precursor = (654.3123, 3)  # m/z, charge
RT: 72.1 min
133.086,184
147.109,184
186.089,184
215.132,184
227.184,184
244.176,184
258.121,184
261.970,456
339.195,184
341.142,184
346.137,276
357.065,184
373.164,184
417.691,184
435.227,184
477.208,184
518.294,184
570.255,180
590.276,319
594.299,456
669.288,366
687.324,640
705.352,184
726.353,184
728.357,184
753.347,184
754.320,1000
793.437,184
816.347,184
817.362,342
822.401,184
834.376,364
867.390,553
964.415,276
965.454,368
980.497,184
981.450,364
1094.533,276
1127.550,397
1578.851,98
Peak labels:
ion	m/z
y6	754.320
b6	687.324
y7	867.390
y5	594.299
y9	1127.550
b6-H2O	669.288
b7	834.376
b8	981.450
b7-NH3	817.362
b8-NH3	964.415
b9	1094.533
y1	147.109
AN internal	186.089
a2	215.132
y3-NH3	373.164
b7-H2O	816.347
y8	980.497
b5-H2O	570.255
Best hit: ELC[Carbamidomethyl]ANVFFLLC[Carbamidomethyl]GFNEK
Assignment confidence: 90%
PTMs: carbamidomethylation on C3 and carbamidomethylation on C11; Elemental formula: C89H133N21O25S2; Intensity explained: 58%; Bond coverage: 7 of 15; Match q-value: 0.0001; Order not fixed by the main ion series: E1-V6, G12-E15

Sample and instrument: Digested with trypsin.